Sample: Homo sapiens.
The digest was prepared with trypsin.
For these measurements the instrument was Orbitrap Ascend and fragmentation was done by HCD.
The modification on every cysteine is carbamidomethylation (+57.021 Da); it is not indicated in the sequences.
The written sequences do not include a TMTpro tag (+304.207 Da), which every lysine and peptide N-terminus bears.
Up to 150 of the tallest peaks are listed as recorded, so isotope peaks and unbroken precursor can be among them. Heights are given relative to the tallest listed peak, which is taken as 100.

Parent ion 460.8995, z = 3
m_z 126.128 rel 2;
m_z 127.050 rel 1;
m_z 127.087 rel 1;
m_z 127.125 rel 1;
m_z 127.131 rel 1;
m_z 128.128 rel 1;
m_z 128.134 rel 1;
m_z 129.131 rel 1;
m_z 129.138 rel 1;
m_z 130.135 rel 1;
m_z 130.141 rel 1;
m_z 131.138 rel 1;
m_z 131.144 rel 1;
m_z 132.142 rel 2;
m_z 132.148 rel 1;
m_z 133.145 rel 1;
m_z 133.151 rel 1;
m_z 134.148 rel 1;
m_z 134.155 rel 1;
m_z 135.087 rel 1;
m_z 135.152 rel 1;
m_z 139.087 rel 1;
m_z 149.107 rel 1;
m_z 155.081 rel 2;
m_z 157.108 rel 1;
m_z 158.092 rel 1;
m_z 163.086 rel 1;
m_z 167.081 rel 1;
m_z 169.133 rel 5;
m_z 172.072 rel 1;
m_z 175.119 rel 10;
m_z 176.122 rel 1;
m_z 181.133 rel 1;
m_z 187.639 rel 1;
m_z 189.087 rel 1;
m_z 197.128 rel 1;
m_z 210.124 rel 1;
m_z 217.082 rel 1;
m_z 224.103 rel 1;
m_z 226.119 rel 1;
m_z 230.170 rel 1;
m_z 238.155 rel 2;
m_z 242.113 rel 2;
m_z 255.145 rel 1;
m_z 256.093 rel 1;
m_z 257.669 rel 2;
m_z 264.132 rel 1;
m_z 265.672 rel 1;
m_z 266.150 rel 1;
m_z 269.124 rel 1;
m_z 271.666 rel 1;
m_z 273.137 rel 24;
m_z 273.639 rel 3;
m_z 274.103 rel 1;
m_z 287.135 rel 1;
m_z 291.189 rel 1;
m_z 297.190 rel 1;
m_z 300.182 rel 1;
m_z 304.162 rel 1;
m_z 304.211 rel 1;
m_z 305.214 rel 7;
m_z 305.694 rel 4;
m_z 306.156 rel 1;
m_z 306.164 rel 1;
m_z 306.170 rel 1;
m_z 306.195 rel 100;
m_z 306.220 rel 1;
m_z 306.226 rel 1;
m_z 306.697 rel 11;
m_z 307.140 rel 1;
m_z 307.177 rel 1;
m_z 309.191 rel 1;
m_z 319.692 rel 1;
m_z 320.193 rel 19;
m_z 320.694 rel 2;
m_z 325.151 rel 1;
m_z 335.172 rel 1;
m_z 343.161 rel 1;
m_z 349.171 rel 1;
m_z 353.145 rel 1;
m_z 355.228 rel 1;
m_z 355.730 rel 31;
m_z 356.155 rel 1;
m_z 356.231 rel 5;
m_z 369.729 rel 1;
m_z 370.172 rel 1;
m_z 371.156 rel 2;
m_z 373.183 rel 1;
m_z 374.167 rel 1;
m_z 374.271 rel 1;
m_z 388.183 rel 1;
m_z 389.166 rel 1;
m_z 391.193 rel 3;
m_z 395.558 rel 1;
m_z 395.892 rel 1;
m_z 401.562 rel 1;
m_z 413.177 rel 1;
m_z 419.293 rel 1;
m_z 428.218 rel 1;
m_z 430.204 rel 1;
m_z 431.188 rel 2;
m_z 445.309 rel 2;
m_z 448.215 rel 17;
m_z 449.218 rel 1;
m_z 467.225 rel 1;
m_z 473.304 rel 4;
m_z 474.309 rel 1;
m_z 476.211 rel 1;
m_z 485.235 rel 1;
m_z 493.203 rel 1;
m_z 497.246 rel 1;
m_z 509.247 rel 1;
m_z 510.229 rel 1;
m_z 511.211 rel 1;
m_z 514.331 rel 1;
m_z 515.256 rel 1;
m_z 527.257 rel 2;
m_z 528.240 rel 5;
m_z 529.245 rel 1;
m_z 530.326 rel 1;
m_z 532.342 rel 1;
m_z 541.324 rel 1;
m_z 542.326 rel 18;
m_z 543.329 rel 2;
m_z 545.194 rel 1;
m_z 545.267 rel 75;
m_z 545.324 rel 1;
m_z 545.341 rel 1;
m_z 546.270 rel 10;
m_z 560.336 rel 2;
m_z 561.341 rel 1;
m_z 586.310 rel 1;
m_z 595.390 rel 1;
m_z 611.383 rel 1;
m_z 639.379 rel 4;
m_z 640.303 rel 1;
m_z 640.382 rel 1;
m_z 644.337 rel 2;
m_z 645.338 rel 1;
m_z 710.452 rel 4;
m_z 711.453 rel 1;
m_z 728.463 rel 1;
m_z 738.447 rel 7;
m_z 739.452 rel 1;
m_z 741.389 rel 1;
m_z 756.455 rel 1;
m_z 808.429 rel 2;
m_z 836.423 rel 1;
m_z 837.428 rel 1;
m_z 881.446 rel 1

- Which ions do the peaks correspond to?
  y1 +R at 175.119, y2 +E at 304.162, y3 +S at 391.193, y4 +G at 448.215, y5 +P at 545.267, y5^2 at 273.137, y6 +V at 644.337, y7 +P at 741.389, b2 +PA at 473.304, b3 +S(+79.97) at 640.303, b5 +PV at 836.423, y1-H2O at 157.108, y1-NH3 at 158.092, y2-NH3 at 287.135, y3-H2O at 373.183, y3-NH3 at 374.167, y4-H2O at 430.204, y4-NH3 at 431.188, y5-H2O at 527.257, y5-NH3 at 528.240, y5-H2O^2 at 264.132, y9-H3PO4 at 881.446, b3-H3PO4 at 542.326, b4-H3PO4 at 639.379, b5-H3PO4 at 738.447, a1 at 374.271, a2 at 445.309, a5 at 808.429, PG-CO internal at 127.087, PG internal at 155.081, PV-CO internal at 169.133, SE-CO internal at 189.087, PV internal at 197.128, SE internal at 217.082, PGS-H2O internal at 224.103, PGS internal at 242.113, GSE-H2O internal at 256.093, GSE internal at 274.103, PGSE internal at 371.156, intact tag at 305.214, tag reporter at 126.128, tag reporter at 127.125, tag reporter at 127.131, tag reporter at 128.128, tag reporter at 128.134, tag reporter at 129.131, tag reporter at 129.138, tag reporter at 130.135, tag reporter at 130.141, tag reporter at 131.138, tag reporter at 131.144, tag reporter at 132.142, tag reporter at 132.148, tag reporter at 133.145, tag reporter at 133.151, tag reporter at 134.148, tag reporter at 134.155, tag reporter at 135.152, y1 13C at 176.122, y5^2 13C at 273.639, y4 13C at 449.218, b2 13C at 474.309, y5-NH3 13C at 529.245, b3-H3PO4 13C at 543.329, y5 13C at 546.270, b4-H3PO4 13C at 640.382, y6 13C at 645.338, b5-H3PO4 13C at 739.452, b5 13C at 837.428

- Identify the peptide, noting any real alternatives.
  PAS(+79.97)PVPGSER [99%]

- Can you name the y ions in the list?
  y1, y2, y3, y4, y5, y6 and y7.

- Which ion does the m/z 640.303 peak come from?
  Assignment for m/z 640.303: b3, i.e. the first 3 residues (PAS), charge 1+.

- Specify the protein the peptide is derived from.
  GAS2-like protein 1 (GAS2L1, Q99501), residues 304 to 313.